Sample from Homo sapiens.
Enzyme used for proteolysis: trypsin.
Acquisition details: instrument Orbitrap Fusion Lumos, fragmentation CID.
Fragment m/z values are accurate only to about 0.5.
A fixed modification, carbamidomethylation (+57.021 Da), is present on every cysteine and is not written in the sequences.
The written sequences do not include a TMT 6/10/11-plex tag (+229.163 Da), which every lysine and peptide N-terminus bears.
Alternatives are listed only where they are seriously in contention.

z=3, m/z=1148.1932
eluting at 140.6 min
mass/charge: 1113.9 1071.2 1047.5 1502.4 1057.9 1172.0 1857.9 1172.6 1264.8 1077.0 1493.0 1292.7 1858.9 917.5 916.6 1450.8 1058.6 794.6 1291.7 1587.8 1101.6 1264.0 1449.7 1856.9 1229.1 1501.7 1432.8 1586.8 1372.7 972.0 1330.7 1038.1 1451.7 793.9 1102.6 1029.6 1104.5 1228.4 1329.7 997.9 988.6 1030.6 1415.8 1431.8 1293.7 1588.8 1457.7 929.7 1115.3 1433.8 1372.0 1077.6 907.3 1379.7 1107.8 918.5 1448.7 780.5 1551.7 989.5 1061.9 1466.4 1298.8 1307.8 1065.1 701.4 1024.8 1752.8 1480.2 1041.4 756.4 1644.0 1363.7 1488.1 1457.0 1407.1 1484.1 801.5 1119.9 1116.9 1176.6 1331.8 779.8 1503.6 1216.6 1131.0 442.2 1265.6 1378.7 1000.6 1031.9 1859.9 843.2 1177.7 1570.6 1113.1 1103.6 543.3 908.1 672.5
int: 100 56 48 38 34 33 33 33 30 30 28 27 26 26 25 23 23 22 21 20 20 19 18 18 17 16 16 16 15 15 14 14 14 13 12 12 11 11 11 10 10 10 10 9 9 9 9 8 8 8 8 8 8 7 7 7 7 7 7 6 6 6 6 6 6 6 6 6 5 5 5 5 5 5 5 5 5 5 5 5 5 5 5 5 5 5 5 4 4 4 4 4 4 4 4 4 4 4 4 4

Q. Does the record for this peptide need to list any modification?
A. None.

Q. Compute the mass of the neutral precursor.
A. Multiplying (m/z − 1.00728) by 3 gives a neutral mass of 3441.558 Da.

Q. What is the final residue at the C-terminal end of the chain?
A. That is serine (S).

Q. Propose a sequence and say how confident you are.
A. LAEEEDLFDSAHPEEGDLDLASESTAHAQS - very strong

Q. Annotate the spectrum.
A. 442.2 is y4+, 543.3 is b3+, 672.5 is b4+, 701.4 is y7+, 793.9 is b12++, 801.5 is b5+, 916.6 is b6+, 917.5 is y9+, 918.5 is y9+ isotope, 988.6 is y10+ or y19-H2O++, 997.9 is y19++, 1029.6 is b7+, 1030.6 is b7+ isotope, 1057.9 is b17++, 1077.0 is y21++, 1101.6 is y11+, 1102.6 is y11+ isotope, 1113.9 is b18++, 1172.0 is b19++, 1176.6 is b8+, 1177.7 is b8+ isotope, 1216.6 is y12+, 1228.4 is b20++, 1264.0 is y24++ or b21++, 1291.7 is b9+, 1329.7 is y13+, 1378.7 is b10+, 1431.8 is b11-H2O+, 1449.7 is b11+, 1450.8 is y27++, 1501.7 is y15+, 1586.8 is b12+, 1856.9 is y18+

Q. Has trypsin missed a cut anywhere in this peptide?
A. It has none.

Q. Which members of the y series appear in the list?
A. y4, y7, y9, y11, y12, y13, y15, y18, y19, y21 and y27.

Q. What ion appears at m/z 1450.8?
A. The peak at m/z 1450.8 comes from y27++, that is, the last 27 residues (EEDLFDSAHPEEGDLDLASESTAHAQS), charge 2+.

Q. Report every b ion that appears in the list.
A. b3, b4, b5, b6, b7, b8, b9, b10, b11, b12, b17, b18, b19 and b20.